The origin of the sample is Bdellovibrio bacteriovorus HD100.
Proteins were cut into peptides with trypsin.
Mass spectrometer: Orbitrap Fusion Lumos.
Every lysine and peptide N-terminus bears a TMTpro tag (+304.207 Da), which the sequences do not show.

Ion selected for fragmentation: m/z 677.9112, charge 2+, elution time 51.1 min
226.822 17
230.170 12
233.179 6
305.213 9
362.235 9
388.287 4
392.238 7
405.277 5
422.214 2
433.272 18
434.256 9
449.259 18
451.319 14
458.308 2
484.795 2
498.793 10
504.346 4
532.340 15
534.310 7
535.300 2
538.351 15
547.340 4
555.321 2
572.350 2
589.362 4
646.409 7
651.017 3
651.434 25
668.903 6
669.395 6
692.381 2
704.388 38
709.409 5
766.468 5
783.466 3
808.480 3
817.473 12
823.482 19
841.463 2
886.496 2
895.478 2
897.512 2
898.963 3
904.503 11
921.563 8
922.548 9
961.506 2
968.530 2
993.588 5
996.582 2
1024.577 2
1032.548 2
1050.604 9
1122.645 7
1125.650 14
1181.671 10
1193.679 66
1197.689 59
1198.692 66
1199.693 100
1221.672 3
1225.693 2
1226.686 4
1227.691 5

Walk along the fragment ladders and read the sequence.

Precursor record: m/z 677.9112 | charge 2+ | neutral mass 1353.808 Da.

y ladder, starting at 19.018 for water plus a proton, read from the C-terminus:
y1 451.319: +432.301 = K(+304.21)
y2 538.351: +87.032 = S
y3 651.434: +113.083 = L/I
y4 766.468: +115.034 = D
y5 823.482: +57.014 = G
y6 922.548: +99.066 = V
y7 993.588: +71.040 = A
Beyond the last y ion, up to the whole peptide (MH+): 361.23 = G with the terminal +304.21

With a proton (1.007) as the starting point, the b ladder from the N-terminus reads:
b1 362.235: +361.228 = G with the terminal +304.21
b2 433.272: +71.037 = A
b3 532.340: +99.068 = V
b4 589.362: +57.022 = G
b5 704.388: +115.026 = D
b6 817.473: +113.085 = L/I
b7 904.503: +87.030 = S
Whole peptide (MH+, less water) minus the last b ion: 432.30 = K(+304.21)

The peptide comes out as GAVGDLSK, calculated mass 1353.811 Da. Caveat: nothing in these steps tells L from I.

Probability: 0.99
Peak annotations:
ion	m/z
b5+	704.39
y3+	651.43
y5+	823.48
b2+	433.27
b3+	532.34
y2+	538.35
y1+	451.32
b6+	817.47
b7+	904.50
b1+	362.24
tag ion	305.21
y6+	922.55
parent-H2O++	668.90
parent-NH3++	669.40
y7+	993.59
y4+	766.47
a2+	405.28
a3+	504.35
b4+	589.36
b7-H2O+	886.50